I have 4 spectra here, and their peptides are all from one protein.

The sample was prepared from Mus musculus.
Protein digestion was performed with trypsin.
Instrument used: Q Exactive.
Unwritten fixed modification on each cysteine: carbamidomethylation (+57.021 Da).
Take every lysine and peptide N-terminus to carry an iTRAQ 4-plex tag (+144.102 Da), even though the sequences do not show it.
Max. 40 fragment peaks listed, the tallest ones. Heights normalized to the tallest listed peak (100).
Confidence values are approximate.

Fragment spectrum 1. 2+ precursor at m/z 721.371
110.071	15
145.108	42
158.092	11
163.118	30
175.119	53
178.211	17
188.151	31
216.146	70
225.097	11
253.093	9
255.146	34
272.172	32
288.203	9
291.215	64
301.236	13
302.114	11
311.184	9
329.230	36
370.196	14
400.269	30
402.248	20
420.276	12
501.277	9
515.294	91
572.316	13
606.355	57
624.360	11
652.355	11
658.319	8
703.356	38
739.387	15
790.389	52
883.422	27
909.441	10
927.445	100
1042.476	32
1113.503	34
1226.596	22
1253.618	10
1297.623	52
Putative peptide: ALADHSMAQTPR
Reliability: 0.99
Fragment assignments: 927.445 -> y8; 515.294 -> b4; 216.146 -> b1; 175.119 -> y1; 790.389 -> y7; 145.108 -> intact tag; 703.356 -> y6; 329.230 -> b2; 255.146 -> y2-NH3; 1113.503 -> y10; 272.172 -> y2; 1042.476 -> y9; 188.151 -> a1; 400.269 -> b3; 1226.596 -> y11; 110.071 -> imm(H); 739.387 -> b6; 370.196 -> b6++; 301.236 -> a2; 572.316 -> y5; 225.097 -> int HS; 624.360 -> a5; 158.092 -> y1-NH3; 652.355 -> b5; 909.441 -> y8-H2O; 501.277 -> y4; 253.093 -> int DH

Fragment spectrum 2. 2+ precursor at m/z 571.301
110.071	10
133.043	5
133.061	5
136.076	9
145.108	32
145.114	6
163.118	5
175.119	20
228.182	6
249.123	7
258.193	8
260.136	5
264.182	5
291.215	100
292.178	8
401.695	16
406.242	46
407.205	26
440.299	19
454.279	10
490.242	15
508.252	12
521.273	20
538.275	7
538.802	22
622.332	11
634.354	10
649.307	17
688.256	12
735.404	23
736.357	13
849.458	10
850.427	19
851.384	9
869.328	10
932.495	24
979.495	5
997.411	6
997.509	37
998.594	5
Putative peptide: FDTIDDK
Reliability: 0.99
Fragment assignments: 291.215 -> y1; 406.242 -> y2; 145.108 -> intact tag; 407.205 -> b2; 735.404 -> y5; 521.273 -> y3; 850.427 -> y6; 490.242 -> b3-H2O; 736.357 -> b5; 508.252 -> b3; 634.354 -> y4; 851.384 -> b6; 292.178 -> b1; 264.182 -> a1

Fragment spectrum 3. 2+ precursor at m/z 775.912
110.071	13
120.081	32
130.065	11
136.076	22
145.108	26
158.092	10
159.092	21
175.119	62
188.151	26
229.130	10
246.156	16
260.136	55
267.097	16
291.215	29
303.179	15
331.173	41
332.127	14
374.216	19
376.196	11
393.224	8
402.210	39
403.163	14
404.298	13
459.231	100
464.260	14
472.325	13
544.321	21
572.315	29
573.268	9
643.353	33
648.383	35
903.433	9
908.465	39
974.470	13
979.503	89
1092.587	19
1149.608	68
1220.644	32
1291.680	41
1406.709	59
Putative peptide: DAAGIAMEAIAFAR
Reliability: 0.99
Fragment assignments: 459.231 -> b4; 979.503 -> y9; 1149.608 -> y11; 175.119 -> y1; 260.136 -> b1; 331.173 -> b2; 1291.680 -> y13; 402.210 -> b3; 908.465 -> y8; 648.383 -> y6; 643.353 -> b6; 1220.644 -> y12; 120.081 -> imm(F); 572.315 -> b5; 145.108 -> intact tag; 544.321 -> a5; 374.216 -> a3; 1092.587 -> y10; 246.156 -> y2; 303.179 -> a2; 403.163 -> int AMEA; 332.127 -> int AME; 464.260 -> y4; 974.470 -> b9; 376.196 -> y3-NH3; 229.130 -> y2-NH3; 158.092 -> y1-NH3; 903.433 -> b8; 393.224 -> y3

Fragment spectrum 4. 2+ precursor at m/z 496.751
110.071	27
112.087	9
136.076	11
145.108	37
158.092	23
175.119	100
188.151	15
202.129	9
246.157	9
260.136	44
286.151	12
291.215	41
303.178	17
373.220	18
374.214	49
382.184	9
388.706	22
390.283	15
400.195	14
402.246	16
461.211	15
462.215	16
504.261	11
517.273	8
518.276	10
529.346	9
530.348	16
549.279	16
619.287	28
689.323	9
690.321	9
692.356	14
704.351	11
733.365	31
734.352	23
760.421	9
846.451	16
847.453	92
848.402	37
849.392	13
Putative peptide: DIMDAQR
Reliability: 0.99
Fragment assignments: 175.119 -> y1; 374.214 -> y3; 260.136 -> b1; 145.108 -> intact tag; 733.365 -> y6; 619.287 -> b4; 158.092 -> y1-NH3; 373.220 -> b2; 303.178 -> y2; 286.151 -> y2-NH3; 504.261 -> b3; 690.321 -> b5; 112.087 -> imm(R-NH3)

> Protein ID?
Signal recognition particle receptor subunit alpha (Srpra, Q9DBG7).

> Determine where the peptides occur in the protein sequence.
DIMDAQR (406-412), DAAGIAMEAIAFAR (495-508), ALADHSMAQTPR (567-578), FDTIDDK (588-594).

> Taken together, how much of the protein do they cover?
40 of 636 residues, which is 6%.